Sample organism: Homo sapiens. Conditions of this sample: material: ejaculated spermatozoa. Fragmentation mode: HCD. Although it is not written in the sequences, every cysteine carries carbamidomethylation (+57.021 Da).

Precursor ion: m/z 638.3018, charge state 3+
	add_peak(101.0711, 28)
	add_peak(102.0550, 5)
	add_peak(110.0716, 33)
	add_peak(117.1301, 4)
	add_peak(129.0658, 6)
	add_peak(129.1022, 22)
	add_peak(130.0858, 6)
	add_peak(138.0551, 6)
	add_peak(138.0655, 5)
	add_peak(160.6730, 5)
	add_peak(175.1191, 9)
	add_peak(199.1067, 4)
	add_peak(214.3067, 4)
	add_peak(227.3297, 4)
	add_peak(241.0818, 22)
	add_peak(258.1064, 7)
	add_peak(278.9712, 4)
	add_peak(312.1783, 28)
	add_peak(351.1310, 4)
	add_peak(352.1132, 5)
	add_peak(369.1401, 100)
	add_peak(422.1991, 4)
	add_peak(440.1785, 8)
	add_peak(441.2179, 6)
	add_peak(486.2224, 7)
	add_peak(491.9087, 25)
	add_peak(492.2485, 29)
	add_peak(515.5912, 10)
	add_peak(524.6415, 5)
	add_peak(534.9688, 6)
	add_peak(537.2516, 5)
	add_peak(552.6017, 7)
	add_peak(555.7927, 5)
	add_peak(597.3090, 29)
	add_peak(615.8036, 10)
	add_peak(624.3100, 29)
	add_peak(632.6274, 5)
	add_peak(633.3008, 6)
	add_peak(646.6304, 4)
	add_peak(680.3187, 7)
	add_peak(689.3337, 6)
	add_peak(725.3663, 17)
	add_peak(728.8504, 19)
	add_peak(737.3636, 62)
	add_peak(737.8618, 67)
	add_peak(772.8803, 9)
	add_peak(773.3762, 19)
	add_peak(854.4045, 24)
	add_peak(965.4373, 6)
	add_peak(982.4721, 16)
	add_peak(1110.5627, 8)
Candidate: [Gln->pyro-Glu]-QEQAPEHKQEQGVEHR
Est. probability: 0.99
Other possibilities: none found
Modifications: cyclisation to pyroglutamate on the N-terminus; Monoisotopic mass: 1911.8824 Da; Error: +0.6 ppm; Explained intensity: 75%; Protein: Acrosin-binding protein (ACRBP, Q8NEB7); Location: 189-204; Organism: Homo sapiens; Neutral mass: 1911.884 Da
What each peak is:
  175.1191 y1 +R
  312.1783 y2 +H
  441.2179 y3 +E
  597.3090 y5 +GV
  725.3663 y6 +Q
  854.4045 y7 +E
  982.4721 y8 +Q
  1110.5627 y9 +K
  555.7927 y9++
  624.3100 y10++ +H
  737.3636 y12++ +PE
  772.8803 y13++ +A
  515.5912 y13+++
  241.0818 b2 +[Gln->pyro-Glu]-QE
  369.1401 b3 +Q
  440.1785 b4 +A
  965.4373 y8-NH3
  615.8036 y10-NH3++
  680.3187 y11-NH3++
  728.8504 y12-NH3++
  351.1310 b3-H2O
  352.1132 b3-NH3
  632.6274 precursor-NH3+++
  258.1064 int EQ
  101.0711 imm(Q)
  102.0550 imm(E)
  110.0716 imm(H)
  737.8618 y12++ isotope